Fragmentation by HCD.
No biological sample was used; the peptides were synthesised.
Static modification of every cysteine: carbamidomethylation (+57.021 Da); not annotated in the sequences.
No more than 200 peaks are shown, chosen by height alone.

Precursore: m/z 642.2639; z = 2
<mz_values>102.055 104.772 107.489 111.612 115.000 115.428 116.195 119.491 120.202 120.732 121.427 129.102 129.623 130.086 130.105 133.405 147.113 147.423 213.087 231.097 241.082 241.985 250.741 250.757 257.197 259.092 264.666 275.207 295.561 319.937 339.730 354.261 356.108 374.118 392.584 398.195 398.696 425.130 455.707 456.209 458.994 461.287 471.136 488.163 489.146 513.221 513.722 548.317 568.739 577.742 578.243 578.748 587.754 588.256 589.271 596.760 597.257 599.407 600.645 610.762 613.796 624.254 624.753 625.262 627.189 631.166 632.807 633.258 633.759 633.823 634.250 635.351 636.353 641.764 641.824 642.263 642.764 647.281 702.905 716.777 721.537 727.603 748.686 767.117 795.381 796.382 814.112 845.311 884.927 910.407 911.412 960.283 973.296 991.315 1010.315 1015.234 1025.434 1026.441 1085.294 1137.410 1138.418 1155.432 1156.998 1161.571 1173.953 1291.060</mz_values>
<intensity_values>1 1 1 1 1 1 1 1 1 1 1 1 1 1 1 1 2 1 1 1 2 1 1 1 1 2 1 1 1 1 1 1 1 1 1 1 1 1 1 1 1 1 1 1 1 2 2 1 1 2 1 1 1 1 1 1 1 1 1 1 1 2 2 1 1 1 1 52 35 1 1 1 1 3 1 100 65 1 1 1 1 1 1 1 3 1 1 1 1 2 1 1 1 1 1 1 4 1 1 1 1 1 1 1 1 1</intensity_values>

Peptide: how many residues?
Length: 10 residues.

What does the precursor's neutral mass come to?
1282.513 Da, the result of (m/z minus 1.00728) times 2.

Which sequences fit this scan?
EEDDCSSWKK, 99%

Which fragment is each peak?
a1+: 102.055
y1-H2O+: 129.102
y1-NH3+: 130.086
y1-H2O+ isotope: 130.105
y1+: 147.113
a2+: 231.097
b2-H2O+: 241.082
y2-H2O+: 257.197
b2+: 259.092
y2+: 275.207
b3-H2O+: 356.108
b3+: 374.118
y6++: 398.195
y6++ isotope: 398.696
y7++: 455.707
y7++ isotope: 456.209
y3+: 461.287
b4-H2O+: 471.136
b4+: 489.146
y8++: 513.221
y8++ isotope: 513.722
y4+: 548.317
y9-H2O++: 568.739
y9++: 577.742
y9++ isotope: 578.243
y9++ 2nd isotope: 578.748
b5-H2O+: 631.166
precursor-H2O++: 633.258
precursor-H2O++ isotope: 633.759
y5+: 635.351
y5+ isotope: 636.353
precursor++: 642.263
precursor++ isotope: 642.764
y6+: 795.381
y6+ isotope: 796.382
y7+: 910.407
y7+ isotope: 911.412
b8-H2O+: 991.315
y8+: 1025.434
y8+ isotope: 1026.441
b9+: 1137.410
b9+ isotope: 1138.418